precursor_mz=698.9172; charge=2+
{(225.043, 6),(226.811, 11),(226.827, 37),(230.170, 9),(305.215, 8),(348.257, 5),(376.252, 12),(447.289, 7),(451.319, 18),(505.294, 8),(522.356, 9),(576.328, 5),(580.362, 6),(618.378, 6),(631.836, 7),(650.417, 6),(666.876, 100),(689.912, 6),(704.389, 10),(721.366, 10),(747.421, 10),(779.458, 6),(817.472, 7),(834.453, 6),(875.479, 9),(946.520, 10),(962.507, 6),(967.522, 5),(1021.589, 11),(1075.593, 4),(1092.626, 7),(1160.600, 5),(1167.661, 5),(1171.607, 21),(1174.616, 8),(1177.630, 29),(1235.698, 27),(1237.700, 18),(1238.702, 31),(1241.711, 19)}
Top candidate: [TMTpro]-AELEQAK[TMTpro], probability 0.99
Modifications: a TMTpro tag on the N-terminus and a TMTpro tag on K7
Theoretical neutral mass: 1395.8219 Da
Error: -1.5 ppm
Matched intensity: 24%
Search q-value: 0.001
Order not shown by the fragments: none
Fragment assignments: 451.319 [y1], 376.252 [b1], 1021.589 [y6], 747.421 [b4], 946.520 [b6], 875.479 [b5], 522.356 [y2], 505.294 [b2], 305.215 [intact tag], 650.417 [y3], 618.378 [b3], 779.458 [y4], 689.912 [prec-H2O^2+], 348.257 [a1]
Further peaks fit a co-eluting peptide: [TMTpro]-SEAEIQLM[Oxidation]R, charge 2, m/z 698.87; its peaks: 721.366 [b4], 834.453 [b5], 962.507 [b6], 1075.593 [b7]

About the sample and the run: The proteins underwent trypsin digestion. Data were collected on Orbitrap Fusion Lumos.